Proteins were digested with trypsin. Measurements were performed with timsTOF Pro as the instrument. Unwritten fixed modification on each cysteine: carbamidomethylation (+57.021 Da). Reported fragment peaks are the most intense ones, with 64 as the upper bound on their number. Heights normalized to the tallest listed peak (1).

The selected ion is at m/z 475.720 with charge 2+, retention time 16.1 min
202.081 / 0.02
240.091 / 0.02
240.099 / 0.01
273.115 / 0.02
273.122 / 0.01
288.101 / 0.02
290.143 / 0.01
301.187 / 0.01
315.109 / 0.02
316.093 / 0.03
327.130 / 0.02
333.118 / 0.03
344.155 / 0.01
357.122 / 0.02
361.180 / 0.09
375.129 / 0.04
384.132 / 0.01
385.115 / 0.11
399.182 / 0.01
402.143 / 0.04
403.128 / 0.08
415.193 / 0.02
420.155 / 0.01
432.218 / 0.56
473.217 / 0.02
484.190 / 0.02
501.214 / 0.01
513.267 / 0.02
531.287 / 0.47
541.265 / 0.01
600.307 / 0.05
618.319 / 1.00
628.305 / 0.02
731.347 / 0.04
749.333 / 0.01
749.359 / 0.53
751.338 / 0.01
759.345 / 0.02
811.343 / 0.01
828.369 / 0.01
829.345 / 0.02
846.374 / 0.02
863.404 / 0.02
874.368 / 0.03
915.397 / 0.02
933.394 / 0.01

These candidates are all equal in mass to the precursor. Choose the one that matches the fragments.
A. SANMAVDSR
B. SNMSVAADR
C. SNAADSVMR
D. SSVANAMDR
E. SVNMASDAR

The peptide is SNMSVAADR (B). Matched b and y ions: 2 for A, 10 for B, 5 for C, 2 for D and 2 for E.

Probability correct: 99%
Marked peaks: [(202.08, "b2"), (273.12, "y2-NH3"), (290.14, "y2"), (315.11, "b3-H2O"), (316.09, "b3-NH3"), (333.12, "b3"), (344.16, "y3-NH3"), (361.18, "y3"), (402.14, "b4-H2O"), (403.13, "b4-NH3"), (415.19, "y4-NH3"), (420.16, "b4"), (432.22, "y4"), (501.21, "b5-H2O"), (531.29, "y5"), (600.31, "y6-H2O"), (618.32, "y6"), (731.35, "y7-H2O"), (749.36, "y7"), (846.37, "y8-NH3"), (863.40, "y8")]